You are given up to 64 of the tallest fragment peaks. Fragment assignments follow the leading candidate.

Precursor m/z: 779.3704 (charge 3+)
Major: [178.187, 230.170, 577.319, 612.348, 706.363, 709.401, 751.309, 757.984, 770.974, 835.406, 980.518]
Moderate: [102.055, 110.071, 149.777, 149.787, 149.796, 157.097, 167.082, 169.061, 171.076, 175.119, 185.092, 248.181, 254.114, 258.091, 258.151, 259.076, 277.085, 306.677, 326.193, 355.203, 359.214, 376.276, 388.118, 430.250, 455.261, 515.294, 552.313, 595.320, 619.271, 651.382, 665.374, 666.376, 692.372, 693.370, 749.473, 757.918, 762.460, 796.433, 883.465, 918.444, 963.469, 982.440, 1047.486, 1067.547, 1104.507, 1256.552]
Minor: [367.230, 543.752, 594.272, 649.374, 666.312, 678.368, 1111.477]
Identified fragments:
  102.06 E immonium
  157.10 int. GV
  167.08 int. SP-H2O
  175.12 y1
  185.09 int. SP
  230.17 whole tag
  258.15 y5 2+
  259.08 int. EM(+15.99)-H2O
  277.09 int. EM(+15.99)
  306.68 y6 2+
  355.20 y7 2+
  359.21 b1
  430.25 b2
  515.29 y5
  577.32 b3
  595.32 y6-NH3
  612.35 y6
  678.37 a4
  692.37 y7-NH3
  706.36 b4
  709.40 y7
  796.43 y8
  835.41 b5
  883.47 y9
  918.44 b6-CH4SO
  980.52 y10
  982.44 b6
  1047.49 b7-CH4SO
  1067.55 y11
  1104.51 b8-CH4SO
  1111.48 b7
Sequences that fit: {"(+229.16)-EAFEEM(+15.99)EGTSPSSPPPSGVR": "99%"}
Modifications: a TMT 6/10/11-plex tag on the N-terminus and oxidation on M6
Elemental formula: C96[13C]4H155N24[15N]O37S
Monoisotopic mass: 2335.0841 Da
Precursor mass error: +2.3 ppm
Matched intensity: 60%
Bonds covered: 15 of 19
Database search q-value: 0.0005
Observed mass: 2335.089 Da

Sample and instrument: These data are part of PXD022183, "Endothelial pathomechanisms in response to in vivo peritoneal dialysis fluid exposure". Organism of origin: Homo sapiens. Enzyme: trypsin. Instrument used: Q Exactive. Fragmentation used: HCD.